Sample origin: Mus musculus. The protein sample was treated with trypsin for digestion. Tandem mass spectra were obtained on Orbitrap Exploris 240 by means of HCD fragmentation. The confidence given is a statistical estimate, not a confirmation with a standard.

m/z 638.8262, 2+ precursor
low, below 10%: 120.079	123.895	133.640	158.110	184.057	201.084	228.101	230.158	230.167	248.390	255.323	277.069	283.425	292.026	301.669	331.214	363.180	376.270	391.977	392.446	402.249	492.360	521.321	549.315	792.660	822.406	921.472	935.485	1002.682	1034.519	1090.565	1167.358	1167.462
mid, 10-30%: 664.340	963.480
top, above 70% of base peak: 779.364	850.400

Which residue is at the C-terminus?
K, that is, lysine.

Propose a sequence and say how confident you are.
(ac)-ASLLC(cam)C(cam)GPK(tmt) (fairly high, 90%)

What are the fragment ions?
ion	m/z
b_2	201.08
y_1	376.27
y_5	850.40
y_6	963.48

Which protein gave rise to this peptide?
Ribonuclease kappa (Rnasek, Q8K3C0), residues 2 to 10.

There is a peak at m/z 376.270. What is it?
m/z 376.270 is y_1: the last residue (K), charge 1+.

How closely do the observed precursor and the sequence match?
Computed m/z 638.8332, giving -10.9 ppm error.